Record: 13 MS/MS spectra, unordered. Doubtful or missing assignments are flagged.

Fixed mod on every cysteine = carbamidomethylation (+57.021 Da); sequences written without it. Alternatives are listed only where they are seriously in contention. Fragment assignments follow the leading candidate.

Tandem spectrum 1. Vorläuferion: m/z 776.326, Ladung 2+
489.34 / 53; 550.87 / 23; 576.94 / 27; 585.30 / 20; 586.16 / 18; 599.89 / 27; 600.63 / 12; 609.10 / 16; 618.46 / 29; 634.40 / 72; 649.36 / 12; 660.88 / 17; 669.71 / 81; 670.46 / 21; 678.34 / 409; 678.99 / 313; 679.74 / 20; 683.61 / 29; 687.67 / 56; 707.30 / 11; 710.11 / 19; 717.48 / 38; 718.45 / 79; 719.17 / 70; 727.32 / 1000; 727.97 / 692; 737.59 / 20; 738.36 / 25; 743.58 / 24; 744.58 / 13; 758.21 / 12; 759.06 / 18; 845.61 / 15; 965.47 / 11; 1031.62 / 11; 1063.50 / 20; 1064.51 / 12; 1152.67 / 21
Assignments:
489.34,y4
618.46,y5
717.48,y6
599.89,y10²⁺
1063.50,b9
550.87,y10-H3PO4²⁺
634.40,y11-H3PO4²⁺
965.47,b9-H3PO4
727.32,p-H3PO4²⁺
1064.51,b9+i
Potential peptides:
  SVS[Phospho]S[Phospho]GEKVESLNR	80%
  S[Phospho]VSS[Phospho]GEKVESLNR	15%
Observed mass: 1550.637 Da

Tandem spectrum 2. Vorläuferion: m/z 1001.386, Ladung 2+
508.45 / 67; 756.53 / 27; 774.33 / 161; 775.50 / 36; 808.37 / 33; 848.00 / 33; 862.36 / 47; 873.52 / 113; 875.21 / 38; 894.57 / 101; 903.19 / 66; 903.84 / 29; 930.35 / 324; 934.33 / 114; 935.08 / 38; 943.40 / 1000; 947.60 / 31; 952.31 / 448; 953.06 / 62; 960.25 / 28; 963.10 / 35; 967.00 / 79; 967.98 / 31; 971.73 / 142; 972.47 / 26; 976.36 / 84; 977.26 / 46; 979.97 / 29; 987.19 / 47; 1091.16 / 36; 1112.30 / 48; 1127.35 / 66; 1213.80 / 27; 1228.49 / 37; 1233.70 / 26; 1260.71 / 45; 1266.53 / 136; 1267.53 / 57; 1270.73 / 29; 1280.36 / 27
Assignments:
508.45,y4
873.52,y7
1127.35,y9
1228.49,y10
774.33,b6
875.21,b7
862.36,y8-H3PO4
943.40,y8-NH3
1112.30,b9-NH3
952.31,p-H3PO4²⁺
Potential peptides:
  [Acetyl]-MEEENVTS[Phospho]SPST[Phospho]PVHR	35%
  [Acetyl]-MEEENVTSS[Phospho]PST[Phospho]PVHR	20%
  [Acetyl]-MEEENVTS[Phospho]SPS[Phospho]TPVHR	15%
  [Acetyl]-MEEENVTS[Phospho]S[Phospho]PSTPVHR	10%
  another sequence or form	20%
Observed mass: 2000.757 Da

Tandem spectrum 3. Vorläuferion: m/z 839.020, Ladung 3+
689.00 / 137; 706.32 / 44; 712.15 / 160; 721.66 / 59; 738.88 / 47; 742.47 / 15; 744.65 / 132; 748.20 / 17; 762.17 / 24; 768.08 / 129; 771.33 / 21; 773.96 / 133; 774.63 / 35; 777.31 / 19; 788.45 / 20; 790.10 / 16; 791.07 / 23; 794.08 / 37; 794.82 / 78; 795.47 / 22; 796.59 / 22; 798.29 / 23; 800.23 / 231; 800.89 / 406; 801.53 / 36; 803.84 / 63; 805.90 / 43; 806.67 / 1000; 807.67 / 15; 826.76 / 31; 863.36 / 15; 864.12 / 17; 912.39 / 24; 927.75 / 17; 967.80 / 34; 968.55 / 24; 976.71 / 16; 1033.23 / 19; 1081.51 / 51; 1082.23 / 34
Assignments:
791.07,y14²⁺
912.39,y16²⁺
1081.51,y19²⁺
744.65,y20-H3PO4³⁺
800.23,y21-H2O³⁺
689.00,y18³⁺ or y19-H3PO4³⁺
806.67,p-H3PO4³⁺
Potential peptides:
  VSS[Phospho]PLQNEGANHNNYGARPS[Phospho]SR	35%
  VSS[Phospho]PLQNEGANHNNYGARPSS[Phospho]R	30%
  VS[Phospho]SPLQNEGANHNNYGARPS[Phospho]SR	10%
  VS[Phospho]SPLQNEGANHNNYGARPSS[Phospho]R	10%
Observed mass: 2514.038 Da

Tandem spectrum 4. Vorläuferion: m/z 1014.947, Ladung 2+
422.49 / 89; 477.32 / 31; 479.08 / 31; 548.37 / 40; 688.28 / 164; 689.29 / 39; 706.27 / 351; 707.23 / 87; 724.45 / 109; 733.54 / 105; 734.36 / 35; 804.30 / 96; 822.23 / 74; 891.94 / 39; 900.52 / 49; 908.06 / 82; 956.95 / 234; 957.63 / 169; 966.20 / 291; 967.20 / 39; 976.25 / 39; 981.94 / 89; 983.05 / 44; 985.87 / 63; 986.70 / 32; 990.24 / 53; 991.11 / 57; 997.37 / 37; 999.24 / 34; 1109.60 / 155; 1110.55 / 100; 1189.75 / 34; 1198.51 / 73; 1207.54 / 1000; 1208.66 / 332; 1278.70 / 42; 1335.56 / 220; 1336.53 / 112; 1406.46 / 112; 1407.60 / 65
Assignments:
733.54,y6
900.52,y7
1207.54,y10
1335.56,y12
1406.46,y13
822.23,b9
1109.60,y10-H3PO4
724.45,b9-H3PO4
804.30,b9-H2O
1198.51,b13-H3PO4
966.20,p-H3PO4²⁺
734.36,y6+i
1208.66,y10+i
1336.53,y12+i
1407.60,y13+i
Potential peptides:
  SASS[Phospho]PIAGAPPLS[Phospho]PTLSCR	55%
  S[Phospho]ASSPIAGAPPLS[Phospho]PTLSCR	15%
  SAS[Phospho]SPIAGAPPLS[Phospho]PTLSCR	15%
  SASS[Phospho]PIAGAPPLSPTLS[Phospho]CR	10%
Observed mass: 2027.879 Da

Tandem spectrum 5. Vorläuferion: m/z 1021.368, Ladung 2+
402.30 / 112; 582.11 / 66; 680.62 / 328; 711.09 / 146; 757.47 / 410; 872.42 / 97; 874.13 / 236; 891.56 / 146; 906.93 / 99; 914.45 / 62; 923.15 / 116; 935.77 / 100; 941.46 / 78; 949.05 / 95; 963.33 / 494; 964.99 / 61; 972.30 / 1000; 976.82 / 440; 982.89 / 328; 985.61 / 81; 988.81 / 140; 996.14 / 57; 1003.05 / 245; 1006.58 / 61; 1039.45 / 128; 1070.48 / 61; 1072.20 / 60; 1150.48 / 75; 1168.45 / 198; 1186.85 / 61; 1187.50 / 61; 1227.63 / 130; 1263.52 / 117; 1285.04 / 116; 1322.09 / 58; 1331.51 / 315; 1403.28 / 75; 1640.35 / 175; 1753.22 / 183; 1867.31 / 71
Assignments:
402.30,y3
757.47,y6
872.42,y7
1039.45,y8
1168.45,y9
1331.51,y10
914.45,y14²⁺
964.99,y15²⁺
582.11,b5
711.09,b6
874.13,b7
1003.05,b8
1285.04,b10
1640.35,b13
1753.22,b14
941.46,y8-H3PO4
1070.48,y9-H3PO4
1150.48,y9-H2O
1072.20,b9-H3PO4
1187.50,b10-H3PO4
972.30,p-H3PO4²⁺
Potential peptides:
  [Acetyl]-ATS[Phospho]EAEYES[Phospho]DPEELNR	85%
  [Acetyl]-AT[Phospho]SEAEYES[Phospho]DPEELNR	10%
Observed mass: 2040.721 Da

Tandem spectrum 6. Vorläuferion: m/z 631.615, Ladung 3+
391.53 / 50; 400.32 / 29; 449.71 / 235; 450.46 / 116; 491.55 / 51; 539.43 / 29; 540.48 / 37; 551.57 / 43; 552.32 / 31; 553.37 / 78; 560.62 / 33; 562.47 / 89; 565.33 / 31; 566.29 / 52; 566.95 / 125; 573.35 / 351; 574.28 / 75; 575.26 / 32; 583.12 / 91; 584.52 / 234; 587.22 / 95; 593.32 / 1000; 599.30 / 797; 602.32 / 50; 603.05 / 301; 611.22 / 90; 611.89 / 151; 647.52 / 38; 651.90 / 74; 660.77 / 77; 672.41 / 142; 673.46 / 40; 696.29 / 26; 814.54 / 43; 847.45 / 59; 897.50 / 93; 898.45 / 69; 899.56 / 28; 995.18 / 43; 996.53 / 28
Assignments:
573.35,y5
672.41,y6
540.48,y9²⁺
611.22,b9²⁺
660.77,b10²⁺
897.50,b7-H3PO4
562.47,b9-H3PO4²⁺
599.30,p-H3PO4³⁺
574.28,y5+i
673.46,y6+i
Potential peptides:
  FRNTS[Phospho]QT[Phospho]PEVGELVR	45%
  FRNT[Phospho]SQT[Phospho]PEVGELVR	35%
  FRNT[Phospho]S[Phospho]QTPEVGELVR	5%
Observed mass: 1891.823 Da

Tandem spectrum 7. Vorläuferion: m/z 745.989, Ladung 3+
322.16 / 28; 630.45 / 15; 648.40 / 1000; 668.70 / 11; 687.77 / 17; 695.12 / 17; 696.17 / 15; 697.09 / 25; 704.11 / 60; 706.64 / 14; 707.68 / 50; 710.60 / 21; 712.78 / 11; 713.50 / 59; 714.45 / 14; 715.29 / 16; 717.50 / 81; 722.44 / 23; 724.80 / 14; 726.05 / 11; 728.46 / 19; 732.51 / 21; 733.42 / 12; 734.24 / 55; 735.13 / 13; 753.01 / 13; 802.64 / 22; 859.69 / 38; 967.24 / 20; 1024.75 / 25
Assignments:
717.50,y12²⁺
802.64,y14²⁺
859.69,y15²⁺
1024.75,y18²⁺
732.51,b7
704.11,y13-H3PO4²⁺
713.50,p-H3PO4³⁺
733.42,b7+i
Potential peptides:
  STDSQNVAPVQDHS[Phospho]LSDAER	55%
  STDSQNVAPVQDHSLS[Phospho]DAER	30%
Observed mass: 2234.945 Da

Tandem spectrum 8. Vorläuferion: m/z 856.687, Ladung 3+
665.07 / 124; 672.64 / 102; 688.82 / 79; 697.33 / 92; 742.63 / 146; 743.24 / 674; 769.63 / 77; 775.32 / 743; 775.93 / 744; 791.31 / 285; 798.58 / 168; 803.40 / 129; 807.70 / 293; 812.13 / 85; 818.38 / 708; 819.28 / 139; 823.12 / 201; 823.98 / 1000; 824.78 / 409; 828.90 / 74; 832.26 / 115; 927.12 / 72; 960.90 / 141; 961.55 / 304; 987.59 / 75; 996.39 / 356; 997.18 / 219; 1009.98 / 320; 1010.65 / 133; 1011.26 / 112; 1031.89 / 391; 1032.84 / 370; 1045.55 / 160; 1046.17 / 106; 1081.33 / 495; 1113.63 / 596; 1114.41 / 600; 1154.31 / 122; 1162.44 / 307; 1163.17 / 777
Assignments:
1009.98,y17²⁺
1045.55,y18²⁺
1081.33,y19²⁺
960.90,y17-H3PO4²⁺
1113.63,y20-H3PO4²⁺
1162.44,y20²⁺ or b21-H3PO4²⁺
823.98,p-H3PO4³⁺
Potential peptides:
  LMYAASDNEEDVMQDVKEDS[Phospho]AK	30%
  LMYAAS[Phospho]DNEEDVMQDVKEDSAK	30%
  another sequence or form	40%
Observed mass: 2567.039 Da

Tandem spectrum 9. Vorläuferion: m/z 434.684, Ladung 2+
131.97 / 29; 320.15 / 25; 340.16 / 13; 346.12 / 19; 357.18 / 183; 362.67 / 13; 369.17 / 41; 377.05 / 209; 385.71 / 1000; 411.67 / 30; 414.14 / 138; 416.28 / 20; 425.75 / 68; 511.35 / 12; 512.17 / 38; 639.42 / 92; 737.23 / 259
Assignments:
131.97,y1
357.18,y3
512.17,b4
737.23,b6
340.16,y3-NH3
414.14,b4-H3PO4
511.35,b5-H3PO4
639.42,b6-H3PO4
385.71,p-H3PO4²⁺
425.75,p-H2O²⁺
Potential peptides:
  S[Phospho]ASWPQL	55%
  SAS[Phospho]WPQL	45%
Source protein: Alkaline/neutral invertase CINV1 (CINV1, Q9LQF2) | Taxon: Arabidopsis thaliana | Observed mass: 867.353 Da

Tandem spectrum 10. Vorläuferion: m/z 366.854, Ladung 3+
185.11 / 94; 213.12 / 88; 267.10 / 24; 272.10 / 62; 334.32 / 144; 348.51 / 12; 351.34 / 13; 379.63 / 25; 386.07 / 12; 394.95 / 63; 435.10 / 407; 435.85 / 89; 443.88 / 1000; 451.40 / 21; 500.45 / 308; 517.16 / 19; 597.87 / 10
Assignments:
272.10,y2
379.63,y5²⁺
443.88,y6²⁺
500.45,y7²⁺
213.12,b2
394.95,y6-H3PO4²⁺
451.40,y7-H3PO4²⁺
185.11,a2
334.32,p-H3PO4³⁺
Potential peptides:
  VLQRYS[Phospho]PR	98%
Observed mass: 1097.540 Da

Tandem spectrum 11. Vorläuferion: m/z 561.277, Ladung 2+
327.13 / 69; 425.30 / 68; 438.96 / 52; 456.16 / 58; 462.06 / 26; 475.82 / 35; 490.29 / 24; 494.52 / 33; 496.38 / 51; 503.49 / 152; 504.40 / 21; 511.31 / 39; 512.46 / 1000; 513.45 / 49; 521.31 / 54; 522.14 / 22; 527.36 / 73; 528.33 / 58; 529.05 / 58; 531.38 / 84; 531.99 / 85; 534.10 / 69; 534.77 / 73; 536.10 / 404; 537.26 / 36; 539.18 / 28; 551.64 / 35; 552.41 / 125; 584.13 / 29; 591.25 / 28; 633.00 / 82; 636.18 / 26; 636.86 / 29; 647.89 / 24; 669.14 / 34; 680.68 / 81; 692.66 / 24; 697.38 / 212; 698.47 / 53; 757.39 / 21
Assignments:
697.38,y7
425.30,b3
496.38,y5-NH3
511.31,b5-H3PO4
591.25,b5-H2O
512.46,p-H3PO4²⁺
552.41,p-H2O²⁺
698.47,y7+i
Potential peptides:
  TRS[Phospho]PSPALGR	85%
  another sequence or form	15%
Observed mass: 1120.539 Da

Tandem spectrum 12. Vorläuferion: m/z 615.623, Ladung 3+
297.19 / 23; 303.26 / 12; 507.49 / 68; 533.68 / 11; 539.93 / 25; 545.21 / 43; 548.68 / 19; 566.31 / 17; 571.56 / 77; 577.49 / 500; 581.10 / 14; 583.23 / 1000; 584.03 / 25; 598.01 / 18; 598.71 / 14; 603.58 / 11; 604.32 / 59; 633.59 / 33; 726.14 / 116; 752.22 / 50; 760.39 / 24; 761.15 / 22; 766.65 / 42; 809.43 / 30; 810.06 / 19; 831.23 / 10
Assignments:
633.59,y11²⁺
726.14,y13²⁺
809.43,y14²⁺
577.49,y15³⁺
760.39,y14-H3PO4²⁺
297.19,b3-H3PO4
583.23,p-H3PO4³⁺
Potential peptides:
  NLS[Phospho]GKAETMSTNVERK	85%
  another sequence or form	15%
Observed mass: 1843.847 Da

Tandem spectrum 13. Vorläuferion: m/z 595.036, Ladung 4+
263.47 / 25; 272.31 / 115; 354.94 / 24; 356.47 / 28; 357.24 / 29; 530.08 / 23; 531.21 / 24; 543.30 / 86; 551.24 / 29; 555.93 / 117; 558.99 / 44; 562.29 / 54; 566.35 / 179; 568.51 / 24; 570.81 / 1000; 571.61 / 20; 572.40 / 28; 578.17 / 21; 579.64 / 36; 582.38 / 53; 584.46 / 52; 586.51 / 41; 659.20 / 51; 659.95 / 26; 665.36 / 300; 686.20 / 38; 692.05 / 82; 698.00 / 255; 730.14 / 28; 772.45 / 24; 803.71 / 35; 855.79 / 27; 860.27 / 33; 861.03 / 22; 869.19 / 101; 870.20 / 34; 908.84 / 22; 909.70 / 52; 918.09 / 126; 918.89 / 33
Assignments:
543.30,y5
272.31,y5²⁺
772.45,y7
558.99,y11²⁺
918.09,b18²⁺
551.24,b6-H3PO4
582.38,b12-H3PO4²⁺
869.19,b18-H3PO4²⁺
665.36,y20-H2O³⁺ or y20-NH3³⁺
570.81,p-H3PO4⁴⁺
Potential peptides:
  T[Phospho]GKPQGVGVRNSGGTENDPNGKK	50%
  TGKPQGVGVRNS[Phospho]GGTENDPNGKK	40%
Observed mass: 2376.115 Da

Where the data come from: Species: Arabidopsis thaliana. Phosphoproteome analysis of Arabidopsis guard cell protoplasts from wild type and phot1-5 phot2-1 mutant, kept under red light with or without a blue light pulse. The aim is to find which H+-ATPase sites are phosphorylated in response to blue light in a phototropin-dependent way. Enzyme: trypsin. MS instrument: LTQ Orbitrap. Fragment m/z values are accurate only to about 0.5.